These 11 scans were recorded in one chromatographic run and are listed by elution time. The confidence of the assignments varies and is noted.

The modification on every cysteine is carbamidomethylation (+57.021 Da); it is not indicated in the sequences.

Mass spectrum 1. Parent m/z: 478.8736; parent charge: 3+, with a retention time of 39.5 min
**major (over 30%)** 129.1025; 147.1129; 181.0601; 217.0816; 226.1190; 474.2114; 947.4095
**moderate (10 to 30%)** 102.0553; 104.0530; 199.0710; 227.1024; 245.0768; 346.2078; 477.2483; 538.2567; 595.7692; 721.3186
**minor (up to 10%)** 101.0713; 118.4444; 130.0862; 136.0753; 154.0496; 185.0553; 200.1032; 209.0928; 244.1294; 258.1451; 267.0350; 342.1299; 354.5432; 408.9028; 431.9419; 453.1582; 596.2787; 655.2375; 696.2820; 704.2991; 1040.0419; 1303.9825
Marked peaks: 217.0816 (a2); 129.1025 (y1-H2O); 947.4095 (y8); 147.1129 (y1); 474.2114 (y8(2+)); 245.0768 (b2); 102.0553 (imm. E); 346.2078 (y3); 477.2483 (y4); 721.3186 (y6); 227.1024 (PE internal); 595.7692 (y10(2+)); 104.0530 (imm. M); 538.2567 (y9(2+)); 101.0713 (imm. Q); 209.0928 (PE-H2O internal); 342.1299 (PED internal); 244.1294 (DK internal); 258.1451 (y2-NH3); 130.0862 (y1-NH3); 704.2991 (y6-NH3); 696.2820 (b6-H2O); 200.1032 (AQ internal)
Likeliest peptide: DEDKPEDEMAQK
Estimated probability: 0.99
Precursor error: +0.6 ppm
Bonds covered: 7 of 11
Protein's organism: Homo sapiens
Observed mass: 1433.599 Da

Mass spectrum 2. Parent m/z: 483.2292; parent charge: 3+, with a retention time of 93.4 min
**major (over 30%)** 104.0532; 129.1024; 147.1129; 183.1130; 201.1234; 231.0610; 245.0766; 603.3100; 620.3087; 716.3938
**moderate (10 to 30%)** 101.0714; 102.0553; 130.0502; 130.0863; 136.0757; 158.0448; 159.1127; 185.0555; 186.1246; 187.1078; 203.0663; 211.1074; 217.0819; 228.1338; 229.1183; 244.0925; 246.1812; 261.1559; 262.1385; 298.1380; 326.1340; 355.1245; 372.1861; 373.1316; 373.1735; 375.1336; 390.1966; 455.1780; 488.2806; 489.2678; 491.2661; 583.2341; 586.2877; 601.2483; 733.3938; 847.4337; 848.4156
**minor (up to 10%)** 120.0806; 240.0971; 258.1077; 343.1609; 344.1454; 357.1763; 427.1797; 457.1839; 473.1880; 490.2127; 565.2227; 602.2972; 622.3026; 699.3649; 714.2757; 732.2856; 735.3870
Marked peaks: 603.3100 (y5); 245.0766 (DE internal); 716.3938 (y6); 104.0532 (imm. M); 147.1129 (y1); 201.1234 (a2); 129.1024 (y1-H2O); 130.0863 (y1-NH3); 326.1340 (b3-H2O); 372.1861 (y3-H2O); 455.1780 (b4-H2O); 601.2483 (b5); 244.0925 (QN[Deamidated] internal); 489.2678 (y4); 211.1074 (b2-H2O); 373.1735 (y3-NH3); 390.1966 (y3); 228.1338 (LN internal); 586.2877 (y5-NH3); 262.1385 (y2); 102.0553 (a1); 583.2341 (b5-H2O); 847.4337 (y7); 101.0714 (imm. Q); 217.0819 (DE-CO internal); 229.1183 (b2); 732.2856 (b6); 240.0971 (EQ-H2O internal); 258.1077 (EQ internal); 344.1454 (b3); 714.2757 (b6-H2O); 473.1880 (b4); 699.3649 (y6-NH3); 343.1609 (VQN[Deamidated] internal)
Likeliest peptide: EVDEQMLNVQN[Deamidated]K
Estimated probability: 0.80
Lower-ranked matches: EVDEQMLNVQ[Deamidated]NK (0.20)
These differ only in where the modification sits.
Observed mass: 1446.666 Da

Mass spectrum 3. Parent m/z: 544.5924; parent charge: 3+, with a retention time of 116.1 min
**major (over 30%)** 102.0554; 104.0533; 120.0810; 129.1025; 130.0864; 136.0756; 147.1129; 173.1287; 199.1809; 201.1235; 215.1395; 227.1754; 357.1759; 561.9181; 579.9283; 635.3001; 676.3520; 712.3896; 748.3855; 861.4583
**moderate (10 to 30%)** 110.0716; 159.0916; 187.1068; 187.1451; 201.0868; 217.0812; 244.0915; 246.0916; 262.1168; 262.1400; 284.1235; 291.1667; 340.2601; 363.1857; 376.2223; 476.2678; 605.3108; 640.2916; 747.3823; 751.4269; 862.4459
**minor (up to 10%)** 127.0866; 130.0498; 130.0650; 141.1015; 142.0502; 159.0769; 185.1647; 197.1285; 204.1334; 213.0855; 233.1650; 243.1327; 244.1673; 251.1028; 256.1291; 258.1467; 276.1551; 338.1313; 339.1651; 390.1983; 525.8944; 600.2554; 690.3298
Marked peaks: 147.1129 (y1); 129.1025 (y1-H2O); 104.0533 (imm. M); 676.3520 (y6); 102.0554 (imm. E); 130.0864 (y1-NH3); 357.1759 (b3); 284.1235 (PN[Deamidated]A internal); 244.0915 (b2); 605.3108 (y5); 747.3823 (y7); 363.1857 (y3); 262.1400 (y2); 476.2678 (y4); 640.2916 (b6); 339.1651 (b3-H2O)
Likeliest peptide: QDLPN[Deamidated]AMNAAEITDK
Estimated probability: 0.90
Lower-ranked matches: QDLPNAMN[Deamidated]AAEITDK (0.10)
These differ only in where the modification sits.
Precursor error: +2.8 ppm
Bonds covered: 10 of 14
Observed mass: 1630.755 Da

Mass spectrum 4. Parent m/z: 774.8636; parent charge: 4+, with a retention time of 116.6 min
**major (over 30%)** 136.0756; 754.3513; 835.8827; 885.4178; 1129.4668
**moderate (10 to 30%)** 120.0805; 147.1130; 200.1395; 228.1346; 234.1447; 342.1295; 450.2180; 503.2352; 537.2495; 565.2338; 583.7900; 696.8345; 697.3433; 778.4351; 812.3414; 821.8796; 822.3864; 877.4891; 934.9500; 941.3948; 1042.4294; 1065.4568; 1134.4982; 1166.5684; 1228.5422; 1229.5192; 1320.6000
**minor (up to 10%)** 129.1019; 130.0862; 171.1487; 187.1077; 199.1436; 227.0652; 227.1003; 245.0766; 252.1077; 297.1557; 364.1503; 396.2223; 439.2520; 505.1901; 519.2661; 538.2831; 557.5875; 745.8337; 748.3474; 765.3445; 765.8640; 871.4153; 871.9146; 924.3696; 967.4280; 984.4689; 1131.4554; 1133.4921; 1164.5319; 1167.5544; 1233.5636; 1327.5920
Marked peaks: 754.3513 (b13(2+)); 835.8827 (b14(2+)); 885.4178 (b15(2+)); 136.0756 (imm. Y); 1129.4668 (y10); 342.1295 (PED internal); 934.9500 (b16(2+)); 583.7900 (b10(2+)); 234.1447 (y2); 1166.5684 (b10); 1042.4294 (y9); 941.3948 (y8); 1228.5422 (y11); 812.3414 (y7); 147.1130 (y1); 778.4351 (b7); 696.8345 (b12(2+)); 877.4891 (b8); 503.2352 (b13(3+)); 450.2180 (y4); 565.2338 (y10(2+)); 537.2495 (y5); 924.3696 (y8-NH3); 1327.5920 (y12); 748.3474 (y7-CH4SO); 984.4689 (b17(2+)); 252.1077 (b2); 227.0652 (ED-H2O internal); 519.2661 (b9(2+)); 199.1436 (VV internal); 245.0766 (ED internal); 130.0862 (y1-NH3); 171.1487 (VV-CO internal); 227.1003 (EP internal); 187.1077 (VS internal); 745.8337 (b13-NH3(2+)); 557.5875 (b14(3+)); 1164.5319 (y11-CH4SO); 505.1901 (PEDY internal); 129.1019 (y1-H2O); 439.2520 (b8(2+))
Likeliest peptide: NHARVTVVCEPEDYVVVSTEM[Oxidation]QSSESK
Estimated probability: 0.99
Precursor error: +2.5 ppm
Bonds covered: 18 of 26
Protein's organism: Homo sapiens
Observed mass: 3095.425 Da

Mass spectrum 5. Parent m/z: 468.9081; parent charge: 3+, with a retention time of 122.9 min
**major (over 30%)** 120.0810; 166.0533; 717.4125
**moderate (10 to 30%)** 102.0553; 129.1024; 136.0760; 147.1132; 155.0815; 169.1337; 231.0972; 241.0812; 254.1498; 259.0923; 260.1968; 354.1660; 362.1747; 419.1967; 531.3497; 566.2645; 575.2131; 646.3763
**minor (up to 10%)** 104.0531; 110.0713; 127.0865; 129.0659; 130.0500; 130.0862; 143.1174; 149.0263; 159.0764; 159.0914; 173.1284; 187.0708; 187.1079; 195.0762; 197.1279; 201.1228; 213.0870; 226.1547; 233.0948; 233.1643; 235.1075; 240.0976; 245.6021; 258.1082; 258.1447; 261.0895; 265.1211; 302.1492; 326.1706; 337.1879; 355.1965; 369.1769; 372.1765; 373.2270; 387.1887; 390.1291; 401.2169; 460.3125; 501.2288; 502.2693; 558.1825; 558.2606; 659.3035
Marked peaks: 717.4125 (y7); 646.3763 (y6); 575.2131 (b5); 147.1132 (y1); 129.1024 (y1-H2O); 531.3497 (y5); 102.0553 (imm. E); 260.1968 (y2); 130.0862 (y1-NH3); 460.3125 (y4); 261.0895 (b2); 104.0531 (imm. M); 390.1291 (b3); 558.1825 (b5-NH3); 258.1082 (ADA internal); 387.1887 (DASL internal); 233.0948 (a2)
Likeliest peptide: MEEQGLADASLLK
Estimated probability: 0.99
Precursor error: +4.2 ppm
Bonds covered: 9 of 12
Protein's organism: Homo sapiens
Observed mass: 1403.702 Da

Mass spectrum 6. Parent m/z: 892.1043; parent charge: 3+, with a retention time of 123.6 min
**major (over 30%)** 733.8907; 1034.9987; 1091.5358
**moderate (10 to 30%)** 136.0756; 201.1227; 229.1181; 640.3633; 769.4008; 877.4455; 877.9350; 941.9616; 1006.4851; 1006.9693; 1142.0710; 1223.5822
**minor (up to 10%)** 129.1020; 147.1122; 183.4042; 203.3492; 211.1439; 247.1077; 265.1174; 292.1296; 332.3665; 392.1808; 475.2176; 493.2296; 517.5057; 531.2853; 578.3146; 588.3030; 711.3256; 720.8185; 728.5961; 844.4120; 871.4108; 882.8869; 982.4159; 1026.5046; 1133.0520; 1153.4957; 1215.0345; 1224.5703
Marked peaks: 1034.9987 (y19(2+)); 733.8907 (y13(2+)); 1091.5358 (y20(2+)); 877.4455 (y16(2+)); 229.1181 (b2); 941.9616 (y17(2+)); 1142.0710 (y21(2+)); 1223.5822 (y22(2+)); 136.0756 (imm. Y); 1006.4851 (y18(2+)); 769.4008 (y14(2+)); 201.1227 (a2); 265.1174 (YT internal); 475.2176 (b4-H2O); 844.4120 (y7); 493.2296 (b4); 392.1808 (b3); 211.1439 (LP internal); 247.1077 (YT-H2O internal); 1133.0520 (y21-H2O(2+)); 531.2853 (y4); 588.3030 (b5-H2O)
Likeliest peptide: VEYTLGEESEAPGQRALPSEELNR
Estimated probability: 0.90
Precursor error: +1.1 ppm
Bonds covered: 11 of 23
Protein's organism: Homo sapiens
Observed mass: 2673.291 Da

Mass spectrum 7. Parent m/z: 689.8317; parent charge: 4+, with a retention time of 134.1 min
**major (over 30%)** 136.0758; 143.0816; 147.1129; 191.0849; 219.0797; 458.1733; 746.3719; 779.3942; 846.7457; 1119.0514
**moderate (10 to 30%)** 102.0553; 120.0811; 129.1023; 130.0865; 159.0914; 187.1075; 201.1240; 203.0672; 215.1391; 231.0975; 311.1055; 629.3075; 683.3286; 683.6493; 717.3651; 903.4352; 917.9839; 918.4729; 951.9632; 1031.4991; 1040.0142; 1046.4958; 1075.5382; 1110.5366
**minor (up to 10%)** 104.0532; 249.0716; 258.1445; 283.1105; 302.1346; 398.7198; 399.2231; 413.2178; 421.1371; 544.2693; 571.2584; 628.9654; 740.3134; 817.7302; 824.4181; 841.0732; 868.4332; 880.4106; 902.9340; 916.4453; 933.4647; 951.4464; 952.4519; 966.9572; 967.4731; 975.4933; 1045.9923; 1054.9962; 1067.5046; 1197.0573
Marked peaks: 846.7457 (y21(3+)); 191.0849 (a2); 746.3719 (y18(3+)); 136.0758 (imm. Y); 1119.0514 (y18(2+)); 779.3942 (y19(3+)); 219.0797 (b2); 147.1129 (y1); 129.1023 (y1-H2O); 1040.0142 (y16(2+)); 717.3651 (y17(3+)); 1075.5382 (y17(2+)); 130.0865 (y1-NH3); 917.9839 (y14(2+)); 187.1075 (VS internal); 102.0553 (imm. E); 203.0672 (SD internal); 1110.5366 (y18-NH3(2+)); 1031.4991 (y16-NH3(2+)); 817.7302 (y20(3+)); 975.4933 (y15(2+)); 258.1445 (y2-NH3); 302.1346 (SDV internal); 421.1371 (b4); 104.0532 (imm. M)
Likeliest peptide: SMSDVSAEDVQNLRQLRYEEMQK
Estimated probability: 0.90
Precursor error: +2.6 ppm
Bonds covered: 9 of 22
Protein's organism: Homo sapiens
Observed mass: 2755.298 Da

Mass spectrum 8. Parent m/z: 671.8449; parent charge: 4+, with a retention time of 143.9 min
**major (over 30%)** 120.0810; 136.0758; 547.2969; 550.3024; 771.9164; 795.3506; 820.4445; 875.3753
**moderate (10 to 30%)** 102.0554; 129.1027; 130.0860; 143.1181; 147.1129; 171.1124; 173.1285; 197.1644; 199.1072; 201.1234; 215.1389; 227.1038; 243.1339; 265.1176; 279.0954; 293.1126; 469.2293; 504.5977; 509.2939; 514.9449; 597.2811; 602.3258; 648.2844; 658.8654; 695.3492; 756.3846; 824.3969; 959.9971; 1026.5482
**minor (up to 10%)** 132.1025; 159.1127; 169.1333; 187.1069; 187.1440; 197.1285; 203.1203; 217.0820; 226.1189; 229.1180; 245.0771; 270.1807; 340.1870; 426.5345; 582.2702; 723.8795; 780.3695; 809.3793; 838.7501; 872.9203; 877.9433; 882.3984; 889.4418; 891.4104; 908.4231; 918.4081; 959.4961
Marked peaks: 547.2969 (y15(3+)); 820.4445 (y15(2+)); 136.0758 (imm. Y); 771.9164 (y14(2+)); 143.1181 (a2); 147.1129 (y1); 227.1038 (PE internal); 129.1027 (y1-H2O); 602.3258 (y11(2+)); 658.8654 (y12(2+)); 102.0554 (imm. E); 514.9449 (y14(3+)); 509.2939 (y9(2+)); 279.0954 (YD internal); 171.1124 (b2); 199.1072 (PE-CO internal); 243.1339 (EL internal); 469.2293 (PELE internal); 215.1389 (EL-CO internal); 959.9971 (y17(2+) M+1); 130.0860 (y1-NH3); 838.7501 (y22(3+)); 959.4961 (y17(2+)); 340.1870 (IPE internal); 877.9433 (y16(2+))
Likeliest peptide: GIPELEQYDPPELADSSGRVVREK
Estimated probability: 0.90
Precursor error: +1.9 ppm
Bonds covered: 9 of 23
Protein's organism: Homo sapiens
Observed mass: 2683.350 Da

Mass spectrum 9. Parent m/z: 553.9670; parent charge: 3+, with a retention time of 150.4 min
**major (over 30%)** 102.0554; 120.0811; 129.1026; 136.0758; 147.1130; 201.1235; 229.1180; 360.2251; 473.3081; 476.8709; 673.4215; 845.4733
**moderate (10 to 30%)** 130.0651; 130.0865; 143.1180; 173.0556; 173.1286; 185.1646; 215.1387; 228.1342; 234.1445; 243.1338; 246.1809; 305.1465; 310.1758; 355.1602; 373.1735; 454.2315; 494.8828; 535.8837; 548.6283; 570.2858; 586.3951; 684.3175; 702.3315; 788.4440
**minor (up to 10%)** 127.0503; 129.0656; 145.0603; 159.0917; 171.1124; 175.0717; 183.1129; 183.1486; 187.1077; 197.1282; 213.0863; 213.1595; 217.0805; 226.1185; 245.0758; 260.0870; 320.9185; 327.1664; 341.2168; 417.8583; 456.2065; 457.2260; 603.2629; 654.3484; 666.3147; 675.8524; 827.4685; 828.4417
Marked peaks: 845.4733 (y8); 229.1180 (b2); 473.3081 (y4); 201.1235 (a2); 129.1026 (y1-H2O); 673.4215 (y6); 147.1130 (y1); 102.0554 (imm. E); 360.2251 (y3); 586.3951 (y5); 684.3175 (b7-H2O); 702.3315 (b7); 143.1180 (GI-CO internal); 130.0865 (y1-NH3); 788.4440 (y7); 228.1342 (LN internal); 246.1809 (y2); 373.1735 (IGDS internal); 173.0556 (GD internal); 310.1758 (b3-H2O); 171.1124 (GI internal); 260.0870 (GDS internal); 341.2168 (LLN internal); 145.0603 (SG internal); 827.4685 (y8-H2O); 127.0503 (SG-H2O internal); 828.4417 (y8-NH3); 457.2260 (b4)
Likeliest peptide: VEVETSGIGDSLLNVK
Estimated probability: 0.99
Precursor error: +3.9 ppm
Bonds covered: 11 of 15
Protein's organism: Homo sapiens
Observed mass: 1658.879 Da

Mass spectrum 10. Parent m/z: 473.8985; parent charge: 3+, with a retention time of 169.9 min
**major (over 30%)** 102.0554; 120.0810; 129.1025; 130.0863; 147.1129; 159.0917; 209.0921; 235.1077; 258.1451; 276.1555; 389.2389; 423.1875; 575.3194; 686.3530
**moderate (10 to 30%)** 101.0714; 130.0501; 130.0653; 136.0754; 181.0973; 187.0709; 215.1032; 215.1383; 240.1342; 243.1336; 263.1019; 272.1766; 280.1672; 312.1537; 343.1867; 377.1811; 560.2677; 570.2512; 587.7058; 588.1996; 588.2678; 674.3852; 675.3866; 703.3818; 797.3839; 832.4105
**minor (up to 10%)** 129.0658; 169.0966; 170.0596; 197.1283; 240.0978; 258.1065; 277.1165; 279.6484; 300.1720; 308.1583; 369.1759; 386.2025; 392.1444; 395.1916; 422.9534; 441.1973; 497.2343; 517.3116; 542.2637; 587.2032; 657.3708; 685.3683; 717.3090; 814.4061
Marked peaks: 120.0810 (imm. F); 423.1875 (b4-H2O); 159.0917 (imm. W); 276.1555 (y2); 102.0554 (a1); 258.1451 (y2-H2O); 575.3194 (y4); 147.1129 (y1); 209.0921 (b2-H2O); 389.2389 (y3); 130.0863 (y1-NH3); 129.1025 (y1-H2O); 686.3530 (y5-NH3); 235.1077 (DF-CO internal); 215.1032 (VD internal); 101.0714 (imm. Q); 703.3818 (y5); 570.2512 (b5-H2O); 272.1766 (WI-CO internal); 243.1336 (IE internal); 312.1537 (PVD internal); 588.2678 (b5); 343.1867 (y5-H2O(2+)); 560.2677 (a5); 215.1383 (IE-CO internal); 263.1019 (DF internal); 832.4105 (y6); 279.6484 (y4-NH3(2+)); 277.1165 (FE internal); 240.0978 (EQ-H2O internal); 308.1583 (b3-H2O); 441.1973 (b4); 685.3683 (y5-H2O); 300.1720 (WI internal); 717.3090 (b6); 814.4061 (y6-H2O); 392.1444 (DFE internal); 197.1283 (PV internal); 258.1065 (EQ internal)
Likeliest peptide: EPVDFEQWIEK
Estimated probability: 0.99
Precursor error: +1.3 ppm
Bonds covered: 7 of 10
Protein's organism: Homo sapiens
Observed mass: 1418.674 Da

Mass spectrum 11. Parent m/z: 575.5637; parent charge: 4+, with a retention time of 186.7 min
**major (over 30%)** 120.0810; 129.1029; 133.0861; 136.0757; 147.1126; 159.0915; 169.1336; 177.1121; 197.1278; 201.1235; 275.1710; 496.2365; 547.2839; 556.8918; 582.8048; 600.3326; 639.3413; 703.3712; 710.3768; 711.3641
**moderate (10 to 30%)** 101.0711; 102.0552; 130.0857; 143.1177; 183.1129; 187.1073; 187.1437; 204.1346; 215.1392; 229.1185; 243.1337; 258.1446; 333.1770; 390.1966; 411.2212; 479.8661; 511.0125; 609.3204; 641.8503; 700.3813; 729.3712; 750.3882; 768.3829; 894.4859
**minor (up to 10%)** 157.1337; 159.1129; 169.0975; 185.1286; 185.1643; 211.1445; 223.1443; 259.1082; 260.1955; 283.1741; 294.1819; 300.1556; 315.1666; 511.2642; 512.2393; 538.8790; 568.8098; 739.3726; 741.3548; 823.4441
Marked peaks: 582.8048 (b11(2+)); 169.1336 (a2); 136.0757 (imm. Y); 496.2365 (y4); 547.2839 (b10(2+)); 147.1126 (y1); 710.3768 (y6); 129.1029 (y1-H2O); 197.1278 (b2); 639.3413 (b12(2+)); 703.3712 (b13(2+)); 102.0552 (imm. E); 101.0711 (imm. Q); 130.0857 (y1-NH3); 204.1346 (y2); 258.1446 (VTG internal); 894.4859 (y8); 609.3204 (y5); 187.1073 (y2-NH3); 333.1770 (y3); 823.4441 (y7); 315.1666 (y3-H2O)
Likeliest peptide: PVTGNLRPEEALQALTIYEGK
Estimated probability: 0.99
Precursor error: +1.6 ppm
Bonds covered: 12 of 20
Protein's organism: Homo sapiens
Observed mass: 2298.226 Da

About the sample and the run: This one is from Homo sapiens. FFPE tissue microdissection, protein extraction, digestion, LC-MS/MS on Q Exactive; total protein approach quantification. Conditions of this sample: material: colorectal tissue, microdissected cells (FFPE); clinical group: cancer. The peptides come from proteins digested with trypsin. Fragmentation = HCD.